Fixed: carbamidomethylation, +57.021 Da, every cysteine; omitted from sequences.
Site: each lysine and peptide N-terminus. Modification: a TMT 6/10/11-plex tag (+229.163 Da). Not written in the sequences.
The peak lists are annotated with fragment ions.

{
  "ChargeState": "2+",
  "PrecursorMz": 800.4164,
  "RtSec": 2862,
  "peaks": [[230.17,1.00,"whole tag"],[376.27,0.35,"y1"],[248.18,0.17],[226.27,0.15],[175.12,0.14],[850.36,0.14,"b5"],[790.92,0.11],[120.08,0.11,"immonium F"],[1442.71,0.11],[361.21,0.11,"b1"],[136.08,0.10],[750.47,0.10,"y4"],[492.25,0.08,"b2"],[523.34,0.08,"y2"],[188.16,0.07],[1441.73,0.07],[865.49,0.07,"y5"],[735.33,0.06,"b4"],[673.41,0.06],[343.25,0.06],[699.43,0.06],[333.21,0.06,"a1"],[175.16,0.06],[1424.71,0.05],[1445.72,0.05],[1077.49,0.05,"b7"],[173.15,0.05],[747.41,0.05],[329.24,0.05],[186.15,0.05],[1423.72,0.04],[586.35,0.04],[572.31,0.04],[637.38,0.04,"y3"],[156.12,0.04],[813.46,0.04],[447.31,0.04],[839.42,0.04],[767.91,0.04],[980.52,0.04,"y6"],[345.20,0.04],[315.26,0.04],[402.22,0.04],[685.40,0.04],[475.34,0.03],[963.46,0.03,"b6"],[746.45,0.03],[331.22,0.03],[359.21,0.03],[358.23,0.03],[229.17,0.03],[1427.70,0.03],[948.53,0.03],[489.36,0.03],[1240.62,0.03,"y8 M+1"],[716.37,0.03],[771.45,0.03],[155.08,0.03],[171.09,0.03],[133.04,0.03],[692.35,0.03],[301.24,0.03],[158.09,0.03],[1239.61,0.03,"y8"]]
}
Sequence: MMQDDLNFK, very high
PTMs: only the fixed ones
Elemental formula: C64[13C]8H116N14[15N]2O20S2
Calculated monoisotopic mass: 1598.8202 Da
Precursor error: -1.2 ppm
Cleavages seen: 8 of 8
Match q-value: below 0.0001
From protein: Intraflagellar transport protein 74 homolog (IFT74, Q96LB3)
Position in protein: 420-428
Protein's organism: Homo sapiens
Precursor neutral mass: 1598.818 Da

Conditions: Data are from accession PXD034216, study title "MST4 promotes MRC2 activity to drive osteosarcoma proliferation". Species of origin: Homo sapiens. Sample conditions: strain: SaOS-2; material: osteosarcoma cells; tmt mix: MST4 overexpression and empty vector control, three replicates each. Protein cleavage by trypsin. Mass spectrometer: Orbitrap Fusion. Fragmentation method: HCD.